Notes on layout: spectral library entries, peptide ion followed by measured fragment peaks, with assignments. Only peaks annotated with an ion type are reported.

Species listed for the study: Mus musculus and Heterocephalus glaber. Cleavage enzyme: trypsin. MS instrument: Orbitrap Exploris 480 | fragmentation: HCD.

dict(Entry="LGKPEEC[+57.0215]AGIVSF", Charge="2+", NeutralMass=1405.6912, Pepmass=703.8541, peak_list=[(120.08,28,"imm. F"),(159.11,7,"internal VS-CO"),(166.09,58,"y1"),(171.11,5,"b2"),(186.12,17,"internal GK"),(187.11,20,"internal VS"),(227.10,7,"internal PE"),(235.11,10,"y2-H2O"),(253.12,83,"y2"),(356.15,11,"internal PEE"),(402.18,8,"internal C[+57.0215]AGI"),(471.72,12,"b9++"),(516.18,14,"internal PEEC[+57.0215]"),(525.31,4,"b5"),(587.21,11,"internal PEEC[+57.0215]A"),(644.23,23,"internal PEEC[+57.0215]AG"),(654.36,8,"b6"),(796.36,5,"b7-H2O"),(814.37,11,"b7"),(885.42,21,"b8"),(942.43,100,"b9"),(1027.53,17,"a10"),(1055.52,84,"b10"),(1154.59,22,"b11")])
Match confidence: 99%

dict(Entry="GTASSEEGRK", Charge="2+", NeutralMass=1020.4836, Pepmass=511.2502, peak_list=[(129.10,12,"y1-H2O"),(131.08,37,"a2"),(141.07,25,"b2-H2O"),(159.08,37,"b2"),(212.10,42,"b3-H2O"),(230.11,9,"b3"),(353.18,8,"y6++"),(360.24,9,"y3"),(396.70,24,"y7++"),(432.21,40,"y8++"),(482.75,13,"y9++"),(489.28,28,"y4"),(502.25,28,"p-H2O++"),(618.32,25,"y5"),(705.35,66,"y6"),(792.38,100,"y7"),(863.43,58,"y8")])
Match confidence: 99%

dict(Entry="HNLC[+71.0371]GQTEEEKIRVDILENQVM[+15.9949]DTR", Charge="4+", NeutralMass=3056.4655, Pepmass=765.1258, peak_list=[(110.07,69,"imm. H"),(252.11,45,"b2"),(276.17,100,"y2"),(347.18,11,"b3-H2O"),(365.19,19,"b3"),(391.19,15,"y3"),(413.19,11,"b7++"),(474.23,24,"y4-CH4SO"),(538.23,52,"y4"),(539.24,35,"b4"),(573.30,26,"y14+++"),(596.27,9,"b5"),(608.63,62,"b15+++"),(637.30,57,"y5"),(646.32,10,"b16+++"),(646.65,14,"b16+++ 13C"),(684.02,9,"b17+++"),(701.36,17,"y6-CH4SO"),(724.32,29,"b6"),(727.03,15,"b18+++"),(727.37,23,"b18+++ 13C"),(760.87,17,"p-NH3++++"),(761.12,23,"p-NH3++++ 13C"),(807.74,12,"b20+++"),(815.40,22,"y7-CH4SO"),(825.38,11,"b7"),(859.45,8,"y14++"),(862.38,8,"y7-NH3"),(879.40,30,"y7"),(903.94,11,"b15-NH3++"),(912.44,33,"b15++"),(923.50,8,"y15++"),(944.45,13,"y8-CH4SO"),(954.42,9,"b8"),(960.48,13,"b16-NH3++"),(968.97,30,"b16++"),(969.48,40,"b16++ 13C"),(1008.44,20,"y8"),(1020.55,9,"y17-CH4SO++"),(1025.52,23,"b17++"),(1052.54,14,"y17++"),(1081.55,10,"b18-NH3++"),(1083.45,8,"b9"),(1090.05,22,"b18++"),(1090.54,33,"b18++ 13C"),(1117.06,12,"y18++"),(1147.07,22,"b19++"),(1211.10,11,"b20++")])
Match confidence: 90%

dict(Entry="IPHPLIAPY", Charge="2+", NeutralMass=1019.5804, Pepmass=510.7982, peak_list=[(110.07,10,"imm. H"),(136.08,5,"imm. Y"),(169.10,5,"internal AP"),(183.15,5,"a2"),(211.14,6,"b2"),(235.12,16,"internal PH"),(279.13,100,"y2"),(324.23,9,"internal PLI"),(330.19,9,"b3-H2O"),(348.20,26,"b3"),(350.17,6,"y3"),(395.27,13,"internal PLIA"),(445.26,10,"b4"),(461.29,5,"internal HPLI"),(530.35,8,"a5"),(558.34,15,"b5"),(629.38,20,"internal PHPLIA"),(643.43,8,"a6"),(671.43,12,"b6"),(714.47,8,"a7"),(742.46,30,"b7")])
Match confidence: 99%